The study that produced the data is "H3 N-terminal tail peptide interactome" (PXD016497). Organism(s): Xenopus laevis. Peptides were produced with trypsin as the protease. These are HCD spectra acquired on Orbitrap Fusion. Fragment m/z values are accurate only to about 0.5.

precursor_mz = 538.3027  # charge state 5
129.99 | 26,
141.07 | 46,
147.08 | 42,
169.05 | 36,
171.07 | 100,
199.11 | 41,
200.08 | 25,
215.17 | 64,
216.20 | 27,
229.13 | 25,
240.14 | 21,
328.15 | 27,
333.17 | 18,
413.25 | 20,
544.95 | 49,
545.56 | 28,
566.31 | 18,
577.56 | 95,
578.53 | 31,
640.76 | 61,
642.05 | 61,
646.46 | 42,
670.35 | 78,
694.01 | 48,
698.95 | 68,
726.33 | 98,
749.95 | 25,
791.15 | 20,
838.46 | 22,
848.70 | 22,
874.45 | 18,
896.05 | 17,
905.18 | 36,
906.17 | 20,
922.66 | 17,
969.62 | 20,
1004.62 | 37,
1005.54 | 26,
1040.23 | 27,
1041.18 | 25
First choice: VVEIAPAAQLDLQLRDRLTHDSVK
Match probability: 99%
Alternative assignments: -
Chemical formula: C117H199N35O37; Theoretical neutral mass: 2686.4766 Da; Error: +0.2 ppm; Intensity explained: 50%; Bond coverage: 12 of 23; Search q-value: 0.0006; Protein: Pyruvate carboxylase (pc.L, A0A974D4L2); Residues: 274-297; Organism: Xenopus laevis; Residues whose order the peaks leave open: L12-D21, S22-V23
Ion assignments: a2+ 171.07; y19+++ 726.33; y17+++ or y11++ 670.35; y18+++ 694.01; y16+++ 646.46; y1+ 147.08; b2+ 199.11; y17++ 1004.62; y15++ 905.18; y18++ 1040.23; b3+ 328.15; y1-NH3+ 129.99; y20+++ 749.95; y2-NH3+ 229.13; y14++ 848.70; a4+ 413.25; y13++ 791.15; y3+ 333.17; y14+++ 566.31; y15-H2O++ 896.05